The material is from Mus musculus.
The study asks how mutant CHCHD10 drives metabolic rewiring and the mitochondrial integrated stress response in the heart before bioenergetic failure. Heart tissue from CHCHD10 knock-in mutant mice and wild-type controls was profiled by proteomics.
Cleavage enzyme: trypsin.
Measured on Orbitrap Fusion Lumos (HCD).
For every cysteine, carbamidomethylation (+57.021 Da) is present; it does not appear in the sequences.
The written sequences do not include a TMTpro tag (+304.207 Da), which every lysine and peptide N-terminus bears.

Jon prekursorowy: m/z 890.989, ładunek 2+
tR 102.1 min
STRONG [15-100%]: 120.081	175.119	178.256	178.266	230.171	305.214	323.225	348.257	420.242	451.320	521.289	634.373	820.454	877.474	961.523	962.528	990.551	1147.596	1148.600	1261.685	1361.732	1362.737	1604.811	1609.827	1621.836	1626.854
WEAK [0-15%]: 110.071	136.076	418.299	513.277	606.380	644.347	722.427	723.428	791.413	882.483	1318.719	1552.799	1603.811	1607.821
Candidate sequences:
#1 DTLWGLFNNLQR, probability 99%
PTMs: only the fixed ones
Calculated monoisotopic mass: 1779.9593 Da
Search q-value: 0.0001
Protein match: Mitochondrial antiviral-signaling protein (Mavs, Q8VCF0)
Residues: 53-64
Protein's organism: Mus musculus
Measured neutral mass: 1779.963 Da
Assignments: 120.08 (Imm-F); 175.12 (y1); 305.21 (whole tag); 420.24 (b1); 513.28 (y4-NH3); 521.29 (b2); 606.38 (a3); 634.37 (b3); 644.35 (y5); 791.41 (y6); 820.45 (b4); 877.47 (b5); 961.52 (y8); 990.55 (b6); 1147.60 (y9); 1361.73 (y11)